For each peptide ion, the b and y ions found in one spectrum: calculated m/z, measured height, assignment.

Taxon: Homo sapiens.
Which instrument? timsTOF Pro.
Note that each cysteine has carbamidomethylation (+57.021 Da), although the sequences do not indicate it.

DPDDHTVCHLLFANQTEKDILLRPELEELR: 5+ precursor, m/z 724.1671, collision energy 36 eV
288.203 <908> [y2]; 443.141 <545> [b4]; 443.237 <443> [y7(2+)]; 521.288 <431> [y8(2+)]; 577.830 <829> [y9(2+)]
580.200 <125> [b5]; 595.748 <613> [b10(2+)]; 634.372 <488> [y10(2+)]; 652.290 <999> [b11(2+)]; 659.372 <636> [y5]
681.247 <409> [b6]; 690.914 <375> [y11(2+)]; 748.428 <488> [y12(2+)]; 761.343 <601> [b13(2+)]; 780.316 <386> [b7]
812.475 <420> [y13(2+)]; 876.996 <329> [y14(2+)]; 927.520 <659> [y15(2+)]; 940.346 <454> [b8]; 1048.571 <681> [y17(2+)]
1084.089 <511> [y18(2+)]; 1157.624 <284> [y19(2+)]

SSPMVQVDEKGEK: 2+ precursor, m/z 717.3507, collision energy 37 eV
272.124 <828> [b3]; 333.177 <814> [y3]; 403.165 <314> [b4]; 461.272 <628> [y4]; 502.233 <542> [b5]
590.314 <642> [y5]; 705.341 <657> [y6]; 729.360 <171> [b7]; 804.410 <999> [y7]; 932.468 <814> [y8]
1031.537 <542> [y9]; 1162.577 <300> [y10]; 1259.630 <328> [y11]

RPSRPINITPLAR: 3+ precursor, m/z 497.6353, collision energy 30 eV
246.156 <141> [y2]; 254.161 <369> [b2]; 341.193 <369> [b3]; 354.219 <148> [b6(2+)]; 359.240 <369> [y3]
411.241 <389> [b7(2+)]; 449.279 <235> [y8(2+)]; 456.293 <288> [y4]; 467.783 <469> [b8(2+)]; 497.806 <396> [y9(2+)]
518.307 <382> [b9(2+)]; 557.341 <858> [y5]; 575.856 <335> [y10(2+)]; 619.372 <483> [y11(2+)]; 623.375 <349> [b11(2+)]
658.893 <630> [b12(2+)]; 667.899 <999> [y12(2+)]; 670.425 <261> [y6]; 784.468 <396> [y7]; 821.474 <141> [b7]
897.552 <362> [y8]; 994.604 <148> [y9]; 1035.606 <87> [b9]

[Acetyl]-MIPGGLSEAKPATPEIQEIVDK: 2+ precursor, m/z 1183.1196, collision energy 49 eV
474.292 <500> [y4]; 498.238 <446> [b5]; 603.335 <999> [y5]; 611.322 <464> [b6]; 731.393 <410> [y6]
898.434 <410> [b9]

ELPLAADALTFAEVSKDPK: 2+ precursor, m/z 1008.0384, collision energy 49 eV
243.134 <221> [b2]; 244.166 <999> [y2]; 340.187 <513> [b3]; 359.193 <260> [y3]; 453.271 <311> [b4]
487.287 <311> [y4]; 524.308 <649> [b5]; 574.320 <694> [y5]; 595.345 <91> [b6]; 673.388 <396> [y6]
710.372 <448> [b7]; 781.409 <279> [b8]; 802.430 <396> [y7]; 873.468 <376> [y8]; 894.493 <130> [b9]
995.541 <65> [b10]; 1020.536 <610> [y9]; 1121.584 <240> [y10]; 1234.668 <78> [y11]; 1305.705 <279> [y12]
1420.732 <188> [y13]; 1491.769 <71> [y14]; 1562.806 <71> [y15]

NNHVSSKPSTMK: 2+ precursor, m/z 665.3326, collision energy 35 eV
229.093 <999> [b2]; 278.153 <710> [y2]; 366.152 <876> [b3]; 465.220 <386> [b4]; 466.233 <202> [y4]
552.253 <96> [b5]; 563.286 <648> [y5]; 767.379 <202> [b7]; 778.413 <473> [y7]; 865.445 <105> [y8]
964.513 <175> [y9]; 1101.572 <272> [y10]

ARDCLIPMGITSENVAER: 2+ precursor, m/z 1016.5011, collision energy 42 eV
304.162 <553> [y2]; 343.172 <714> [b3]; 588.310 <999> [y5]; 616.287 <767> [b5]; 729.371 <446> [b6]
957.464 <410> [b8]; 1018.516 <803> [y9]

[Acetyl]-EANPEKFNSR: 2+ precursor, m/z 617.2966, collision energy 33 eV
454.193 <389> [b4]; 523.262 <999> [y4]; 583.236 <302> [b5]; 651.357 <309> [y5]; 711.331 <74> [b6]
780.400 <530> [y6]; 858.399 <282> [b7]; 1059.474 <134> [b9]; 1062.533 <409> [y9]

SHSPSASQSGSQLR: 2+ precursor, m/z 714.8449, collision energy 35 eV
225.098 <520> [b2]; 312.130 <999> [b3]; 496.215 <172> [b5]; 503.294 <265> [y4]; 560.315 <364> [y5]
567.252 <260> [b6]; 647.347 <364> [y6]; 654.284 <62> [b7]; 775.406 <406> [y7]; 782.343 <52> [b8]
862.438 <239> [y8]; 933.475 <140> [y9]; 1020.507 <52> [y10]; 1117.560 <302> [y11]; 1141.487 <109> [b12]
1204.592 <57> [y12]; 1254.571 <125> [b13]

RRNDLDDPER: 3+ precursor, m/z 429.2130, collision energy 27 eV
271.643 <457> [b4(2+)]; 304.162 <133> [y2]; 385.699 <400> [b6(2+)]; 401.214 <999> [y3]; 443.212 <342> [b7(2+)]
491.739 <457> [b8(2+)]; 516.241 <449> [y4]; 556.260 <293> [b9(2+)]; 565.265 <191> [y9(2+)]; 631.268 <111> [y5]
744.352 <200> [y6]; 770.390 <44> [b6]

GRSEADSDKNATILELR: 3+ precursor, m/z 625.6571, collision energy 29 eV
288.203 <571> [y2]; 308.638 <452> [b6(2+)]; 417.246 <246> [y3]; 430.204 <301> [b4]; 473.715 <95> [b9(2+)]
501.242 <222> [b5]; 529.322 <721> [y9(2+)]; 530.330 <571> [y4]; 530.736 <579> [b10(2+)]; 566.255 <539> [b11(2+)]
616.269 <999> [b6]; 616.779 <278> [b12(2+)]; 630.351 <206> [y11(2+)]; 643.414 <373> [y5]; 673.321 <452> [b13(2+)]
687.865 <270> [y12(2+)]; 703.301 <516> [b7]; 729.863 <309> [b14(2+)]; 744.461 <943> [y6]; 794.384 <79> [b15(2+)]
815.499 <230> [y7]; 818.328 <365> [b8]; 831.421 <254> [y15(2+)]; 850.926 <182> [b16(2+)]; 929.541 <833> [y8]
946.422 <317> [b9]